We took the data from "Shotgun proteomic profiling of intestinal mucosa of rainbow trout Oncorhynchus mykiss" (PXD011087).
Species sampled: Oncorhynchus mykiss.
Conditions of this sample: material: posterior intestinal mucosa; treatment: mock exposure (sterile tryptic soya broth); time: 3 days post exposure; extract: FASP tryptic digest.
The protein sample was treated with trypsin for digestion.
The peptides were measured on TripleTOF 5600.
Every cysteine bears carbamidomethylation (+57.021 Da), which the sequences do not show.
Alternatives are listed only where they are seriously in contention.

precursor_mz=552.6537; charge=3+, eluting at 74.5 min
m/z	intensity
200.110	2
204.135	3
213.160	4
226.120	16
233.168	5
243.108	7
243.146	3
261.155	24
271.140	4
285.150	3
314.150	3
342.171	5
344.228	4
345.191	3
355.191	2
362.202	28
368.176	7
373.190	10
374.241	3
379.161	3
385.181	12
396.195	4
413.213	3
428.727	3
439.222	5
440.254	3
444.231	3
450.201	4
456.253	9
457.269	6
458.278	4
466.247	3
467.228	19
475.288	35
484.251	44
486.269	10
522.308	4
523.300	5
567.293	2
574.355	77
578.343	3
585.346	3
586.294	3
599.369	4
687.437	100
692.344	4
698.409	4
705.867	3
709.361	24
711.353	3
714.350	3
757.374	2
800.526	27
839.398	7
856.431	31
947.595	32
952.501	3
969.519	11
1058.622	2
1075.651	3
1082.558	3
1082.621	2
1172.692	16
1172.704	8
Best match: AAQNVPQFLIVLTGGK
Conf.: 0.99
Alternative assignments: none in contention
Modifications: none
Molecular formula: C76H126N20O21
Explained intensity: 81%
Precursor neutral mass: 1654.939 Da
Fragment assignments:
m/z 204.135: y2+
m/z 261.155: y3+
m/z 362.202: y4+
m/z 475.288: y5+
m/z 574.355: y6+
m/z 687.437: y7+
m/z 344.228: y7++
m/z 800.526: y8+
m/z 947.595: y9+
m/z 1075.651: y10+
m/z 1172.704: y11+
m/z 271.140: b3+
m/z 385.181: b4+
m/z 484.251: b5+
m/z 709.361: b7+
m/z 856.431: b8+
m/z 969.519: b9+
m/z 1058.622: y10-NH3+
m/z 578.343: y11-NH3++
m/z 466.247: b5-H2O+
m/z 467.228: b5-NH3+
m/z 692.344: b7-NH3+
m/z 839.398: b8-NH3+
m/z 952.501: b9-NH3+
m/z 243.146: a3+
m/z 456.253: a5+
m/z 213.160: internal IV
m/z 226.120: internal PQ
m/z 243.108: internal QN
m/z 374.241: internal FLI
m/z 413.213: internal AQNV
m/z 486.269: internal PQFL